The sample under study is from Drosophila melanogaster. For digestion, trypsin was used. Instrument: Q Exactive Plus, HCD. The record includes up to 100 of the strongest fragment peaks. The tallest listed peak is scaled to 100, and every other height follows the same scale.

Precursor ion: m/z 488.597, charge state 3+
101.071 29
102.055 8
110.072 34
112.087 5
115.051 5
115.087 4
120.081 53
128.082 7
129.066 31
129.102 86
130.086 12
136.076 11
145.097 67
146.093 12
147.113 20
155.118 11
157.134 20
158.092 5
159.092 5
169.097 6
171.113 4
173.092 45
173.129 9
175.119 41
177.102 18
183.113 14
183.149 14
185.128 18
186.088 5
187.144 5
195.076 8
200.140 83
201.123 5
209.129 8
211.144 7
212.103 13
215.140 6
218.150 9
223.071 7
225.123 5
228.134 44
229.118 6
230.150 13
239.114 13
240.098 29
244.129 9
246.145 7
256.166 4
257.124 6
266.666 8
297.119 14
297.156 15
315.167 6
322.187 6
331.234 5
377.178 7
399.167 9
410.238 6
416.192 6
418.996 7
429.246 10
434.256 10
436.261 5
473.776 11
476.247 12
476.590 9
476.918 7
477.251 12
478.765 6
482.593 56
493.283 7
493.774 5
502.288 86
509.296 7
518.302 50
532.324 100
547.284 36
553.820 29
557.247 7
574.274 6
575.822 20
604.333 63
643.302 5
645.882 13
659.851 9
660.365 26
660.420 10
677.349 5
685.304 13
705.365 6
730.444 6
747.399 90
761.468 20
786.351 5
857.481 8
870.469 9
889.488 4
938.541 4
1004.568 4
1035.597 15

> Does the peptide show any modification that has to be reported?
No reportable modification.

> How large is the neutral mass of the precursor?
First m/z − 1.00728, then × 3: 1462.769 Da.

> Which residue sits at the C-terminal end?
Arginine, R.

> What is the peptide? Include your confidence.
QQGFGGQTKPIFR
Estimated probability: 0.99

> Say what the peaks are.
a1 = 101.071, imm(R-NH3) = 112.087, imm(F) = 120.081, y1-NH3 = 158.092, y1 = 175.119, b2-H2O = 239.114, b2-NH3 = 240.098, b2 = 257.124, y4++ = 266.666, b3-NH3 = 297.119, y2 = 322.187, y7-H2O++ = 436.261, y8++ = 473.776, p-H2O+++ = 482.593, y9-H2O++ = 493.283, y9-NH3++ = 493.774, y9++ = 502.288, y4 = 532.324, b6-H2O = 557.247, y10++ = 575.822, y11++ = 604.333, y12-NH3++ = 659.851, y5 = 660.420, b7-H2O = 685.304, y6 = 761.468, b8-H2O = 786.351